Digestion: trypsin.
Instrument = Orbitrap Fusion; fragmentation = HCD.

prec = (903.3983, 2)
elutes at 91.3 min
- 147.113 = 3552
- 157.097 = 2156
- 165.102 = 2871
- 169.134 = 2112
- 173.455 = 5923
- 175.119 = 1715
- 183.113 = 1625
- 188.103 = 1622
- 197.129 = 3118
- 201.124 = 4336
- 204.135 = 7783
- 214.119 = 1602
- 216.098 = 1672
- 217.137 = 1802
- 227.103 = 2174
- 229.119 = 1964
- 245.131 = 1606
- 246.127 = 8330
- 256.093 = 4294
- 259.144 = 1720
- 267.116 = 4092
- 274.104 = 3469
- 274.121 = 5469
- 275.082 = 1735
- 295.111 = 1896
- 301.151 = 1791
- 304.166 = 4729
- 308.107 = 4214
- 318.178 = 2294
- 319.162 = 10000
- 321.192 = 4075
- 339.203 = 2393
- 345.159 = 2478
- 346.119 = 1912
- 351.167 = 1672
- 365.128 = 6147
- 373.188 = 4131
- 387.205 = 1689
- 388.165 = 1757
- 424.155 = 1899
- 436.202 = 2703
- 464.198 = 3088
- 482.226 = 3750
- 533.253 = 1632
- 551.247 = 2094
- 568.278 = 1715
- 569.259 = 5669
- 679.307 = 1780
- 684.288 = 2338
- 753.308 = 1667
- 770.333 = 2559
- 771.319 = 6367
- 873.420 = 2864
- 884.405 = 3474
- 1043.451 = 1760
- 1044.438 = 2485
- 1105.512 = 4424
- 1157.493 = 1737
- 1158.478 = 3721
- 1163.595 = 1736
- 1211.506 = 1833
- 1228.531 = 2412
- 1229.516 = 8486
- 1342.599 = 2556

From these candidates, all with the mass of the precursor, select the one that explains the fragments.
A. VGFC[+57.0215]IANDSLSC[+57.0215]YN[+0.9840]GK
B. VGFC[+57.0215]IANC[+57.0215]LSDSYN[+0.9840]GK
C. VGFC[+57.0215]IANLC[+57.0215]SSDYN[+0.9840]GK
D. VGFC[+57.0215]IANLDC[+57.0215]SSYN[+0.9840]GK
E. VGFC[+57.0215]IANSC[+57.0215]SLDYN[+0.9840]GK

Candidate B.

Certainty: probable, 95%
Interpreted peaks:
* 147.11 = y(1)
* 157.10 = b(2)
* 204.14 = y(2)
* 301.15 = y(3)-H2O
* 304.17 = b(3)
* 319.16 = y(3)
* 345.16 = C[+57.0215]IA internal
* 346.12 = ANC[+57.0215] internal
* 365.13 = GFC[+57.0215] internal
* 388.17 = NC[+57.0215]L internal
* 436.20 = a(4)
* 464.20 = b(4)
* 482.23 = y(4)
* 551.25 = y(5)-H2O
* 569.26 = y(5)
* 684.29 = y(6)
* 753.31 = y(7)-H2O
* 771.32 = y(7)
* 884.41 = y(8)
* 1044.44 = y(9)
* 1158.48 = y(10)
* 1211.51 = y(11)-H2O
* 1229.52 = y(11)
* 1342.60 = y(12)